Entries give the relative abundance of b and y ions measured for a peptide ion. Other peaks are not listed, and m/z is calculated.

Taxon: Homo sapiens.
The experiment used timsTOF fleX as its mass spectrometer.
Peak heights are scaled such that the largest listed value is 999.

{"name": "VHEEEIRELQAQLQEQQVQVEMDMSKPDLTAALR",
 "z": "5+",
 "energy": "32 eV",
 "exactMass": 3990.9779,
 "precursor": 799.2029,
 "peakList": [[266.17, 247, "y5++"], [369.18, 214, "b6++"], [428.75, 417, "y8++"], [430.28, 186, "y4+"], [495.22, 190, "b4+"], [531.32, 49, "y5+"], [536.31, 259, "y10++"], [568.29, 36, "b9++"], [601.83, 348, "y11++"], [632.32, 332, "b10++"], [644.41, 170, "y6+"], [659.35, 417, "y12++"], [667.84, 166, "b11++"], [724.87, 287, "y13++"], [731.87, 303, "b12++"], [759.44, 230, "y7+"], [788.41, 760, "b13++"], [789.39, 453, "y14++"], [838.92, 599, "y15++"], [852.44, 493, "b14++"], [856.49, 259, "y8+"], [893.45, 36, "b7+"], [902.95, 999, "y16++"], [916.96, 453, "b15++"], [952.48, 643, "y17++"], [980.99, 376, "b16++"], [1016.51, 429, "y18++"], [1045.02, 433, "b17++"], [1080.54, 218, "y19++"], [1094.55, 291, "b18++"], [1135.57, 109, "b9+"], [1145.06, 255, "y20++"], [1158.58, 218, "b19++"], [1208.12, 190, "b20++"], [1209.09, 259, "y21++"], [1263.63, 113, "b10+"], [1265.64, 89, "y22++"], [1334.67, 243, "b11+"], [1568.76, 36, "b26++"]]}

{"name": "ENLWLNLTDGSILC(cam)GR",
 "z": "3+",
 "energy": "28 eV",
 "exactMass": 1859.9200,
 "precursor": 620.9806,
 "peakList": [[244.09, 472, "b2+"], [357.18, 608, "b3+"], [392.17, 689, "y3+"], [439.21, 338, "y8++"], [489.74, 837, "y9++"], [505.26, 648, "y4+"], [543.26, 972, "b4+"], [546.28, 985, "y10++"], [603.30, 999, "y11++"], [618.34, 527, "y5+"], [656.34, 540, "b5+"], [705.37, 918, "y6+"], [762.39, 648, "y7+"], [770.38, 243, "b6+"], [866.45, 486, "y15++"], [877.42, 635, "y8+"], [883.47, 675, "b7+"], [978.47, 689, "y9+"], [1099.54, 432, "b9+"]]}

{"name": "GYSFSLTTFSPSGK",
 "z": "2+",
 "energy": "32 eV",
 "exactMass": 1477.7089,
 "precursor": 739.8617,
 "peakList": [[291.17, 445, "y3+"], [388.22, 469, "y4+"], [455.19, 432, "b4+"], [475.25, 463, "y5+"], [542.22, 305, "b5+"], [622.32, 731, "y6+"], [655.31, 475, "b6+"], [723.37, 548, "y7+"], [756.36, 408, "b7+"], [824.41, 999, "y8+"], [857.40, 171, "b8+"], [937.50, 341, "y9+"], [1004.47, 250, "b9+"], [1024.53, 627, "y10+"], [1171.60, 384, "y11+"], [1258.63, 171, "y12+"]]}

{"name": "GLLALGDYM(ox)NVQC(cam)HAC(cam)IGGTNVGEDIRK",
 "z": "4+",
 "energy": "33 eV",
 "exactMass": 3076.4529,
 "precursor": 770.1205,
 "peakList": [[284.20, 999, "b3+"], [355.23, 717, "b4+"], [416.30, 848, "y3+"], [468.32, 696, "b5+"], [525.34, 444, "b6+"], [573.30, 525, "y11++"], [660.37, 504, "y5+"], [717.39, 555, "y6+"], [803.43, 343, "b8+"], [816.46, 747, "y7+"], [893.92, 767, "y16++"], [930.50, 192, "y8+"], [957.95, 585, "y17++"], [995.45, 333, "b18++"], [1031.55, 91, "y9+"], [1064.50, 535, "y19++"], [1064.51, 596, "b10+"], [1088.57, 282, "y10+"], [1138.02, 444, "y20++"], [1145.59, 848, "y11+"], [1258.68, 91, "y12+"]]}

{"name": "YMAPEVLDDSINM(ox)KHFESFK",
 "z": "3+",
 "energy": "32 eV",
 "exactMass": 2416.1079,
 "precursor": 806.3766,
 "peakList": [[366.15, 601, "b3+"], [463.20, 414, "b4+"], [807.37, 281, "y13++"], [880.90, 421, "b15++"], [977.96, 999, "y16++"], [1026.49, 484, "y17++"], [1062.01, 390, "y18++"]]}

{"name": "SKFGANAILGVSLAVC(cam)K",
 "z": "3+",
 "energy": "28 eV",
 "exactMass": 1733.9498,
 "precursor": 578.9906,
 "peakList": [[307.14, 408, "y2+"], [338.67, 308, "b7++"], [406.21, 487, "y3+"], [451.76, 283, "b9++"], [473.77, 661, "y9++"], [477.25, 288, "y4+"], [530.32, 239, "y10++"], [573.32, 363, "b12++"], [590.33, 253, "y5+"], [605.30, 189, "b6+"], [665.38, 318, "b14++"], [676.34, 676, "b7+"], [677.37, 432, "y6+"], [776.43, 452, "y7+"], [789.43, 418, "b8+"], [833.45, 999, "y8+"], [902.51, 229, "b9+"], [946.54, 234, "y9+"], [959.53, 770, "b10+"], [1058.60, 89, "b11+"], [1059.62, 204, "y10+"], [1145.63, 253, "b12+"]]}

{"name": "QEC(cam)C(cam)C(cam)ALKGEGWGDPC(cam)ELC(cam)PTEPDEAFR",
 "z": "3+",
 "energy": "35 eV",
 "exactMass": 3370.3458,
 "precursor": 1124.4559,
 "peakList": [[734.35, 999, "y6+"], [946.89, 824, "y16++"], [1019.38, 425, "b17++"], [1061.49, 125, "y9+"], [1075.92, 649, "b18++"], [1155.94, 462, "b19++"], [1161.48, 912, "y20++"], [1651.63, 512, "b14+"]]}

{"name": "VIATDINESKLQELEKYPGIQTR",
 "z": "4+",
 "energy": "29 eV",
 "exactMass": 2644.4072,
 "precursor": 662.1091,
 "peakList": [[481.77, 634, "y8++"], [517.31, 827, "y4+"], [602.84, 276, "y10++"], [613.36, 134, "b6+"], [671.38, 999, "y6+"], [787.93, 418, "y13++"], [960.02, 209, "y16++"], [1017.04, 515, "y17++"], [1065.06, 365, "b19++"], [1073.58, 343, "y18++"]]}